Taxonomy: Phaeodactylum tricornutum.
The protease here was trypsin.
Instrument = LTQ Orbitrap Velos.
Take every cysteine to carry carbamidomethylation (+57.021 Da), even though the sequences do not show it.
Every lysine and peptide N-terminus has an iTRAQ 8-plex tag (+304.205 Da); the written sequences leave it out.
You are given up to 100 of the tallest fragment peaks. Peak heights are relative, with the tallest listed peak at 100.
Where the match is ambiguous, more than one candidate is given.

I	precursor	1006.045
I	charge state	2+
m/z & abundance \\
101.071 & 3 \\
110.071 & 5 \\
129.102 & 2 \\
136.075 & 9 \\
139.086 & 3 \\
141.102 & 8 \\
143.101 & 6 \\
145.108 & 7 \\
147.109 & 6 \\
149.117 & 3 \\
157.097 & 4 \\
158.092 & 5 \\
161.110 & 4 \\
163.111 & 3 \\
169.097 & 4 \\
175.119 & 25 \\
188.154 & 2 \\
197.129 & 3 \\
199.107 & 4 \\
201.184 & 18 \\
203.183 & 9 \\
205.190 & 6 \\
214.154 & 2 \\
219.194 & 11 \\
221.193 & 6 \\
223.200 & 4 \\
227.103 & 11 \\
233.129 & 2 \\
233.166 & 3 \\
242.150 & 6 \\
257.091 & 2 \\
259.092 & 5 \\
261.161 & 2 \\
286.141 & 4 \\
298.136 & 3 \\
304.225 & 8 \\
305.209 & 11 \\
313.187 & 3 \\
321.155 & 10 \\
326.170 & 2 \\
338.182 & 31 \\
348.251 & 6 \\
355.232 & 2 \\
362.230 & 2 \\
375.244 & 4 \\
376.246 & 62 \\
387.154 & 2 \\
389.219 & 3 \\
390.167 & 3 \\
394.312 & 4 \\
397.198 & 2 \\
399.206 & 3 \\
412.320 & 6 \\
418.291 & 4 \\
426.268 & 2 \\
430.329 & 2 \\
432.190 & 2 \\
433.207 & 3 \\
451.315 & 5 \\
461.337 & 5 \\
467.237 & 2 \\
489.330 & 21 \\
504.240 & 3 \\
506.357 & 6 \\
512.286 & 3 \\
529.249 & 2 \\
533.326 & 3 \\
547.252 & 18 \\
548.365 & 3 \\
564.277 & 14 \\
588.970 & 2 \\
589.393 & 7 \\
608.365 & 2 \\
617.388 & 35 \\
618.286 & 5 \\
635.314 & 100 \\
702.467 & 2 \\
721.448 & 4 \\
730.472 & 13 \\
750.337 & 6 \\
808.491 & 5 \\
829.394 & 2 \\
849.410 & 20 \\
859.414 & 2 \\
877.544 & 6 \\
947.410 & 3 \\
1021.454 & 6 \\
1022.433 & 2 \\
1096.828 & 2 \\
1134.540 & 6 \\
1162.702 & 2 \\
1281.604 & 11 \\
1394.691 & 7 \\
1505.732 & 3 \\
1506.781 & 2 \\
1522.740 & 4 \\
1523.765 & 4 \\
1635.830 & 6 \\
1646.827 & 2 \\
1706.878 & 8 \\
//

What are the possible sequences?
ALQIFLGDVDAPEYR
Confidence: high, 99%

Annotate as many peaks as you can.
175.119 y1
338.182 y2
564.277 y4
635.314 y5
750.337 y6
849.410 y7
1021.454 y9
1134.540 y10
1281.604 y11
1394.691 y12
1522.740 y13
1635.830 y14
376.246 b1
489.330 b2
617.388 b3
730.472 b4
877.544 b5
158.092 y1-NH3
321.155 y2-NH3
547.252 y4-NH3
618.286 y5-NH3
947.410 y8-NH3
1505.732 y13-NH3
348.251 a1
461.337 a2
589.393 a3
141.102 int. AP-CO
169.097 int. AP
199.107 int. PE-CO
214.154 int. LQ-CO
227.103 int. PE
233.166 int. IF-CO
242.150 int. LQ
261.161 int. IF
286.141 int. LGD
298.136 int. APE
355.232 int. LQI
389.219 int. QIF
390.167 int. PEY
433.207 int. FLGD
101.071 imm. Q
136.075 imm. Y
305.209 intact tag